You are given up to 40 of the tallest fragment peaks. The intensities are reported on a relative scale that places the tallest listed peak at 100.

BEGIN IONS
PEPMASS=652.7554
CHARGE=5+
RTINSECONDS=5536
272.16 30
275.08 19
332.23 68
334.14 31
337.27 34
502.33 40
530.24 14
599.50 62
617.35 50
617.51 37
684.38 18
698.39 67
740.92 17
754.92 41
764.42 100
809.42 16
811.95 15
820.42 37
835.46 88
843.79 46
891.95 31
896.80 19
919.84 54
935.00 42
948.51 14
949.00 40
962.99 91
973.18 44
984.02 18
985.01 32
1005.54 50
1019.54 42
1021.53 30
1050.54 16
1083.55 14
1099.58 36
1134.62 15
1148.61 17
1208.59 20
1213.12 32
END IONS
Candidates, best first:
1) TVAAC(cam)NLPIVRGPC(cam)RAFIQLWAFDAVKGK isolated at M+1 (90%)
Theoretical neutral mass: 3257.7318 Da
Share of listed intensity explained: 34%
Backbone bonds with an ion: 9 of 28
Protein: Protein AMBP (AMBP, P02760)
Organism: Homo sapiens
Precursor neutral mass: 3258.741 Da (M+1 peak)
Order taken from the database: T1-A3, A4-L7, P8-Q19, A25-V26, K27-K29
Peak labels:
* 272.16 = b3
* 332.23 = y3
* 334.14 = int. AFD
* 502.33 = y5
* 617.35 = y6
* 764.42 = y7
* 835.46 = y8
* 843.79 = y22 3+
* 1021.53 = y9
* 1134.62 = y10

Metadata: The biological source of the sample is Homo sapiens. Recorded for this sample: material: urine; method: MStern blot, Q Exactive, 75 min gradient, DDA. The peptides come from proteins digested with trypsin. Fragmentation by HCD.